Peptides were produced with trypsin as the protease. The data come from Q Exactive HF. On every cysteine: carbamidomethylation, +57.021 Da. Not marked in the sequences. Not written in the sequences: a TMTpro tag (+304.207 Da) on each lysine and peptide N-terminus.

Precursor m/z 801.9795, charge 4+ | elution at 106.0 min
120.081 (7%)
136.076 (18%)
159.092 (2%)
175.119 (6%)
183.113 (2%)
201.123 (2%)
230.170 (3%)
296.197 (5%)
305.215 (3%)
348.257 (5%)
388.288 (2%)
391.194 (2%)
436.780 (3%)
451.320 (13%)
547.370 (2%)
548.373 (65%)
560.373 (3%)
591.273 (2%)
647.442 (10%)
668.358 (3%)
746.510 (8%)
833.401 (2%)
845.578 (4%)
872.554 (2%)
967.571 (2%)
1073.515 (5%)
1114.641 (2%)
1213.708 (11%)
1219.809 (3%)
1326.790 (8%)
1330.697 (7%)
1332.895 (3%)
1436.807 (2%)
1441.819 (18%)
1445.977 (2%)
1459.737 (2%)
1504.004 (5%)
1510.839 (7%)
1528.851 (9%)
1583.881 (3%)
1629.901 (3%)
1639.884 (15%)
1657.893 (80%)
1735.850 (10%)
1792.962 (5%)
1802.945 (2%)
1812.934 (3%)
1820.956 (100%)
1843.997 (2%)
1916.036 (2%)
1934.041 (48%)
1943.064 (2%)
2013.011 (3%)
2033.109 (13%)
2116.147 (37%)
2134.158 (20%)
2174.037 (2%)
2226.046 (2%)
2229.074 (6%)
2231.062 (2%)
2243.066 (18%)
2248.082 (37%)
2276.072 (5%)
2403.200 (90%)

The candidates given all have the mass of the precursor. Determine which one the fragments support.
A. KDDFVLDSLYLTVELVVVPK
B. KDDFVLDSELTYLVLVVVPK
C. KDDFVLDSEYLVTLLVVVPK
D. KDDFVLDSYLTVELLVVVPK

Answer: C
In terms of matched b and y ions, the counts are 11 for A, 12 for B, 16 for C and 12 for D.

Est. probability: 0.99
Peak labels: Imm-F at 120.081, Imm-Y at 136.076, internal-VT-H2O at 183.113, internal-VT at 201.123, internal-VVP at 296.197, cleaved tag at 305.215, y1 at 451.320, y2 at 548.373, y3 at 647.442, y4 at 746.510, y5 at 845.578, b3 at 967.571, b4 at 1114.641, b5 at 1213.708, b6 at 1326.790, b7 at 1441.819, b8-H2O at 1510.839, b8 at 1528.851, a9 at 1629.901, b9-H2O at 1639.884, b9 at 1657.893, a10 at 1792.962, b10-H2O at 1802.945, b10 at 1820.956, b11-H2O at 1916.036, b11 at 1934.041, b12 at 2033.109, b13-H2O at 2116.147, b13 at 2134.158